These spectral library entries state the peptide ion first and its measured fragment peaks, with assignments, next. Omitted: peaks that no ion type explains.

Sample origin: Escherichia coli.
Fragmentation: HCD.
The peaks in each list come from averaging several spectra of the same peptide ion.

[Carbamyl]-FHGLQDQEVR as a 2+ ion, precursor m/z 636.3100
101.071	3	immonium Q
102.055	4	immonium E
110.072	62	immonium H
112.087	1	immonium R-17
120.081	17	immonium F
158.092	3	y1-17
175.119	30	y1
195.088	11	HG internal
274.187	23	y2
300.144	2	a2
308.171	4	HGL internal
328.140	22	b2
385.162	14	b3
436.226	2	HGLQ internal
498.245	4	b4
514.258	2	y4-17
531.290	21	y4
532.268	6	y9-18^2
532.761	5	y9-17^2
541.273	77	y9^2
627.797	13	prec-17^2
646.314	10	y5
757.344	4	y6-17
774.374	24	y6
887.459	19	y7
927.452	3	y8-17
944.479	100	y8
Match confidence: 0.99

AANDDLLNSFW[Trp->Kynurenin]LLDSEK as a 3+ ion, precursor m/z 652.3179
143.082	34	b2
147.113	20	y1
159.092	13	immonium W
184.072	10	NS-18 internal
199.181	10	LL-28 internal
202.082	13	NS internal
207.113	21	SF-28 internal
227.175	7	LL internal
228.134	10	LN internal
230.077	28	ND internal
235.108	10	SF internal
257.124	7	b3
258.145	7	y2-18
276.154	7	y2
338.150	11	FW[Trp->Kynurenin] internal
344.145	14	DDL internal
345.104	35	NDD internal
363.188	44	y3
372.151	9	b4
458.186	17	NDDL internal
469.167	9	b5-18
470.154	7	b5-17
478.214	59	y4
487.177	15	b5
572.270	9	a6
582.250	7	b6-18
583.237	16	b6-17
591.299	95	y5
600.262	25	b6
696.321	11	b7-17
704.383	100	y6
713.346	14	b7
827.389	7	b8
877.432	22	y7-17
894.457	73	y7
914.421	10	b9
1041.526	26	y8
1128.558	24	y9
1225.579	10	y10-17
1242.601	25	y10
1355.685	8	y11
Match confidence: 0.99

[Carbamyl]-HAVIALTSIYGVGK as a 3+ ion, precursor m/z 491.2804
110.072	23	immonium H
129.103	29	y1-18
130.087	10	y1-17
136.076	33	immonium Y
143.118	8	AV-28 internal
147.113	16	y1
153.078	14	a1
161.093	9	TS-28 internal
171.077	7	TS-18 internal
171.113	5	AV internal
173.129	43	SI-28 internal
181.073	20	b1
185.165	10	VI-28 internal
186.124	14	y2-18
187.108	5	y2-17
187.145	5	LT-28 internal
189.088	8	TS internal
197.129	7	LT-18 internal
201.124	21	SI internal
204.135	56	y2
213.160	9	VI internal
215.140	7	LT internal
221.093	8	YG internal
252.110	53	b2
284.197	4	AVI internal
303.205	17	y3
323.183	12	a3
351.179	75	b3
360.226	46	y4
366.216	7	b7-18^2
421.207	7	SIYG internal
464.263	69	b4
523.290	83	y5
535.301	100	b5
636.373	25	y6
648.385	11	b6
723.406	36	y7
731.423	7	b7-18
806.441	4	y8-18
824.454	22	y8
Match confidence: 0.99